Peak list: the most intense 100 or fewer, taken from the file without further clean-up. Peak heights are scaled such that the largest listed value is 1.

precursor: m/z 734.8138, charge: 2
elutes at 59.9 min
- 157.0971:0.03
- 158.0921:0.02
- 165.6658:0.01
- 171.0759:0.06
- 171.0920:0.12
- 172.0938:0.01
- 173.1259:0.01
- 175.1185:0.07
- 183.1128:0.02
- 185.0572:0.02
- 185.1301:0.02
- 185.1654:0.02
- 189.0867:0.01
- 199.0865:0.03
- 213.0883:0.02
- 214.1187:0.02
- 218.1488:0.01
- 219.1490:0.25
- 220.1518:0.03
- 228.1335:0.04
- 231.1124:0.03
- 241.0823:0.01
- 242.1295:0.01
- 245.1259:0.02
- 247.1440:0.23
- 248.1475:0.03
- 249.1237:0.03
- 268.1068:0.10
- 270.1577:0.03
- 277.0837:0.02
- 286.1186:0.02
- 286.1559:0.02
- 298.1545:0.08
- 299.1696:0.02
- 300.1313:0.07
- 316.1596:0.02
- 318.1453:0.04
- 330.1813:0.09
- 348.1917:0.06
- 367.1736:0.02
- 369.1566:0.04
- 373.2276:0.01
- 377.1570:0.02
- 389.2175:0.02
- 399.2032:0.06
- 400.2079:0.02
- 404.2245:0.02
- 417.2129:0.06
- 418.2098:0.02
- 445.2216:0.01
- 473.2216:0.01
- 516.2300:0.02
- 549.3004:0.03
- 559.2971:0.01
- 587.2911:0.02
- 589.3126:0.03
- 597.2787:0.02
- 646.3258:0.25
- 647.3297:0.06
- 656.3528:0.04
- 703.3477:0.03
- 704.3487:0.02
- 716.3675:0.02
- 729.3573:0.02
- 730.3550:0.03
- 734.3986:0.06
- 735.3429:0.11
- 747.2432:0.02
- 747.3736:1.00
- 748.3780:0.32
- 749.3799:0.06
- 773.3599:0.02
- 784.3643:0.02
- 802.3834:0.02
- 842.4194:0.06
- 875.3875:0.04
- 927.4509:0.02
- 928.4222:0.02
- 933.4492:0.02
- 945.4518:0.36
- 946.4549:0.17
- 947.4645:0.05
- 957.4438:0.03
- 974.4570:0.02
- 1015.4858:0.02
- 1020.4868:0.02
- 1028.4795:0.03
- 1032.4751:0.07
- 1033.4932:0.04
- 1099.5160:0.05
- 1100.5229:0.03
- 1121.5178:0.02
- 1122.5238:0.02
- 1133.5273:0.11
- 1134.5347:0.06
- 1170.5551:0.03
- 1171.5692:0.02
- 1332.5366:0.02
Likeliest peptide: (-17.03)-QAGHPLQC(+57.02)VM(+15.99)EEA
Reliability: 90%
Modified residues: cyclisation to pyroglutamate on the N-terminus, carbamidomethylation on C8 and oxidation on M10
Molecular formula: C60H93N17O22S2
Theoretical neutral mass: 1467.6123 Da
Bond coverage: 4 of 12
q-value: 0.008
Protein's organism: Cupriavidus metallidurans
Precursor neutral mass: 1467.613 Da
Fragment matches: 377.1570 -> b4, 587.2911 -> b6, 875.3875 -> b8, 946.4549 -> a9, 947.4645 -> a9+i, 957.4438 -> b9-NH3, 974.4570 -> b9
Further peaks fit a co-eluting peptide: GVAAAAADGEPWPTR/2 at m/z 734.86, with 157.0971 -> b2, 175.1185 -> y1, 228.1335 -> b3, 299.1696 -> b4, 559.2971 -> y4, 656.3528 -> y5, 842.4194 -> y7, 1028.4795 -> y9, 1099.5160 -> y10, 1170.5551 -> y11

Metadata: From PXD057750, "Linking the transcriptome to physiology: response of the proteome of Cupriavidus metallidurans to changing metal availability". Species sampled: Cupriavidus metallidurans CH34. The proteins were cleaved with trypsin. Instrument used: Orbitrap Exploris 480. Fragmentation used: HCD.